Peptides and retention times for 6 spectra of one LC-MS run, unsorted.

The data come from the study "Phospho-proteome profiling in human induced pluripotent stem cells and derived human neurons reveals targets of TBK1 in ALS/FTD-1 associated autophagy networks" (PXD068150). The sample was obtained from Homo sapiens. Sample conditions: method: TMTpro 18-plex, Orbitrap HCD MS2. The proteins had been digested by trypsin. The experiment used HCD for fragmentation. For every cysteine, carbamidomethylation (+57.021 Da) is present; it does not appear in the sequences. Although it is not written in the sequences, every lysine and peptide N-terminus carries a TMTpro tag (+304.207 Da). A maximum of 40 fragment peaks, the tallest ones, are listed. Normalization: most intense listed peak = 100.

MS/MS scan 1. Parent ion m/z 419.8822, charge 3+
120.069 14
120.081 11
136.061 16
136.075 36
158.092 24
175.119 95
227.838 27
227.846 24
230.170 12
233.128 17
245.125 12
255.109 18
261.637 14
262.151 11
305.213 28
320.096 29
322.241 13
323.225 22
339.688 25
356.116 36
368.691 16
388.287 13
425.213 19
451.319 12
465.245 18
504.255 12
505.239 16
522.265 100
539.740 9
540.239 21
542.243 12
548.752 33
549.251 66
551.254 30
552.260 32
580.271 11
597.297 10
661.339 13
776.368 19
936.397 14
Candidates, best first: {"CDRPYSR": "99%"}
Matched peaks:
120.069 14 none
120.081 11 none
136.061 16 none
136.075 36 imm. Y
158.092 24 y1-17
175.119 95 y1
227.838 27 none
227.846 24 none
230.170 12 none
233.128 17 none
245.125 12 y2-17
255.109 18 none
261.637 14 y4^2
262.151 11 y2
305.213 28 cleaved tag
320.096 29 none
322.241 13 none
323.225 22 none
339.688 25 y5^2
356.116 36 none
368.691 16 b3^2
388.287 13 none
425.213 19 y3
451.319 12 none
465.245 18 b1
504.255 12 y4-18
505.239 16 y4-17
522.265 100 y4
539.740 9 none
540.239 21 none
542.243 12 none
548.752 33 none
549.251 66 none
551.254 30 none
552.260 32 none
580.271 11 b2
597.297 10 none
661.339 13 y5-17
776.368 19 y6-17
936.397 14 none
Eluted at 63.3 min

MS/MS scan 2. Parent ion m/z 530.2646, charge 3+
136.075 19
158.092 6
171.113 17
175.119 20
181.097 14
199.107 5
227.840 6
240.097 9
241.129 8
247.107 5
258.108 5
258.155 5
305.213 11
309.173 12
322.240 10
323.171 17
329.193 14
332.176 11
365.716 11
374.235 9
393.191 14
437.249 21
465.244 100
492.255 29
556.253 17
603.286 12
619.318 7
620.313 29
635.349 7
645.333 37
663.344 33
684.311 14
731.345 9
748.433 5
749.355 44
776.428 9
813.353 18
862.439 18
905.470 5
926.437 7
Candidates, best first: {"CPTLEQYAM(+15.99)R": "99%"}
Matched peaks:
136.075 19 imm. Y
158.092 6 y1-17
171.113 17 int PT-28
175.119 20 y1
181.097 14 int PT-18
199.107 5 int PT
227.840 6 none
240.097 9 int EQ-18
241.129 8 none
247.107 5 none
258.108 5 int EQ
258.155 5 y2-64
305.213 11 cleaved tag
309.173 12 none
322.240 10 none
323.171 17 none
329.193 14 y3-64
332.176 11 none
365.716 11 none
374.235 9 none
393.191 14 y3
437.249 21 a1
465.244 100 b1
492.255 29 y4-64
556.253 17 y4
603.286 12 none
619.318 7 none
620.313 29 y5-64
635.349 7 a3
645.333 37 b3-18
663.344 33 b3
684.311 14 y5
731.345 9 none
748.433 5 a4
749.355 44 y6-64
776.428 9 b4
813.353 18 y6
862.439 18 y7-64
905.470 5 b5
926.437 7 y7
Eluted at 121.8 min

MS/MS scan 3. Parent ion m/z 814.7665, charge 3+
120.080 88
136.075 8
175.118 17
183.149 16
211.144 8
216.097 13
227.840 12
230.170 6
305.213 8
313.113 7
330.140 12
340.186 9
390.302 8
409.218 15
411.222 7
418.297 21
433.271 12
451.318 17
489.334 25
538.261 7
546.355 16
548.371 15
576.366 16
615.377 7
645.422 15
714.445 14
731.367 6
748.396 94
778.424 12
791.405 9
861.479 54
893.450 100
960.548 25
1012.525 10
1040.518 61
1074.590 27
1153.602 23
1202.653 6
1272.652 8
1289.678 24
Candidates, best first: {"LASSDDFISQNVIPLEAYR": "99%"}
Matched peaks:
120.080 88 imm. F
136.075 8 imm. Y
175.118 17 y1
183.149 16 int IP-28
211.144 8 int IP
216.097 13 int SQ
227.840 12 none
230.170 6 none
305.213 8 cleaved tag
313.113 7 none
330.140 12 int SQN
340.186 9 int PLE
390.302 8 a1
409.218 15 y3
411.222 7 int PLEA
418.297 21 b1
433.271 12 none
451.318 17 none
489.334 25 b2
538.261 7 y4
546.355 16 none
548.371 15 a3
576.366 16 b3
615.377 7 none
645.422 15 none
714.445 14 none
731.367 6 y6-17
748.396 94 y6
778.424 12 b5
791.405 9 none
861.479 54 y7
893.450 100 b6
960.548 25 y8
1012.525 10 a7
1040.518 61 b7
1074.590 27 y9
1153.602 23 b8
1202.653 6 y10
1272.652 8 y11-17
1289.678 24 y11
Eluted at 198.2 min

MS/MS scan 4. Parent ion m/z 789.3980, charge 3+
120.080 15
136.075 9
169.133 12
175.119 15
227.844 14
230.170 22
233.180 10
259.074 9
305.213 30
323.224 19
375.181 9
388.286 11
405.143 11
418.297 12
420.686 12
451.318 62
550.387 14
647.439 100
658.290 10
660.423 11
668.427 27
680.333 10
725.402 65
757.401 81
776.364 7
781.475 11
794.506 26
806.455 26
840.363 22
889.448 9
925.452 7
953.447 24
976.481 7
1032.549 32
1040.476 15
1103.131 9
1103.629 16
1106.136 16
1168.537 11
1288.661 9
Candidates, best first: {"M(+15.99)NNCLSQM(+15.99)EQFPVK": "99%"}
Matched peaks:
120.080 15 imm. F
136.075 9 none
169.133 12 none
175.119 15 none
227.844 14 none
230.170 22 none
233.180 10 none
259.074 9 none
305.213 30 cleaved tag
323.224 19 none
375.181 9 none
388.286 11 none
405.143 11 int QM(+15.99)E
418.297 12 none
420.686 12 none
451.318 62 y1
550.387 14 y2
647.439 100 y3
658.290 10 none
660.423 11 none
668.427 27 none
680.333 10 b3
725.402 65 none
757.401 81 none
776.364 7 b4-64
781.475 11 none
794.506 26 y4
806.455 26 none
840.363 22 b4
889.448 9 b5-64
925.452 7 a5
953.447 24 b5
976.481 7 b6-64
1032.549 32 none
1040.476 15 b6
1103.131 9 none
1103.629 16 none
1106.136 16 none
1168.537 11 b7
1288.661 9 none
Eluted at 135.2 min

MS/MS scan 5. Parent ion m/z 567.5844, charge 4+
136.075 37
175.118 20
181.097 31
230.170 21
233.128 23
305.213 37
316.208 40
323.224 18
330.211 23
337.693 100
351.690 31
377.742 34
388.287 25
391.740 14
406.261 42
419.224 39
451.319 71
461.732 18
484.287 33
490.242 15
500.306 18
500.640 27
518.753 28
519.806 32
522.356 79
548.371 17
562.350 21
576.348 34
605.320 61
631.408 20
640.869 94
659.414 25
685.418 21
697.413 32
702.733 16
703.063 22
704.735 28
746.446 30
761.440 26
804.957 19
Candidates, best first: {"KDDALELQSHAK": "99%"}
Matched peaks:
136.075 37 none
175.118 20 none
181.097 31 none
230.170 21 none
233.128 23 none
305.213 37 cleaved tag
316.208 40 none
323.224 18 none
330.211 23 y3^2
337.693 100 none
351.690 31 none
377.742 34 none
388.287 25 none
391.740 14 none
406.261 42 none
419.224 39 none
451.319 71 y1
461.732 18 none
484.287 33 b3^2
490.242 15 none
500.306 18 none
500.640 27 none
518.753 28 none
519.806 32 b4^2
522.356 79 y2
548.371 17 none
562.350 21 none
576.348 34 b5^2
605.320 61 none
631.408 20 none
640.869 94 b6^2
659.414 25 y3
685.418 21 none
697.413 32 b7^2
702.733 16 none
703.063 22 none
704.735 28 none
746.446 30 y4
761.440 26 b8^2
804.957 19 b9^2
Eluted at 111.5 min

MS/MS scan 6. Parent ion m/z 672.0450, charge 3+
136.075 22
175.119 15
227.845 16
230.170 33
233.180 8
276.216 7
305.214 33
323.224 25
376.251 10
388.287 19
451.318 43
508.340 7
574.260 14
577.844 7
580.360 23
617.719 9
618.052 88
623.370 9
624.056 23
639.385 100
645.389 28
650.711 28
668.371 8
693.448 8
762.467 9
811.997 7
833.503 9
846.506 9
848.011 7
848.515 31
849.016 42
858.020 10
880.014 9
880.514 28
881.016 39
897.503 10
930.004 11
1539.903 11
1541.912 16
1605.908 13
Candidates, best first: {"AKM(+15.99)QAS(+79.97)IEK": "99%"}
Matched peaks:
136.075 22 none
175.119 15 none
227.845 16 none
230.170 33 none
233.180 8 none
276.216 7 none
305.214 33 cleaved tag
323.224 25 none
376.251 10 b1
388.287 19 none
451.318 43 y1
508.340 7 none
574.260 14 none
577.844 7 b5^2
580.360 23 y2
617.719 9 none
618.052 88 none
623.370 9 none
624.056 23 none
639.385 100 p-98^3
645.389 28 none
650.711 28 p-64^3
668.371 8 none
693.448 8 y3
762.467 9 y4-98
811.997 7 none
833.503 9 y5-98
846.506 9 none
848.011 7 none
848.515 31 none
849.016 42 none
858.020 10 none
880.014 9 none
880.514 28 none
881.016 39 none
897.503 10 none
930.004 11 none
1539.903 11 none
1541.912 16 none
1605.908 13 none
Eluted at 108.5 min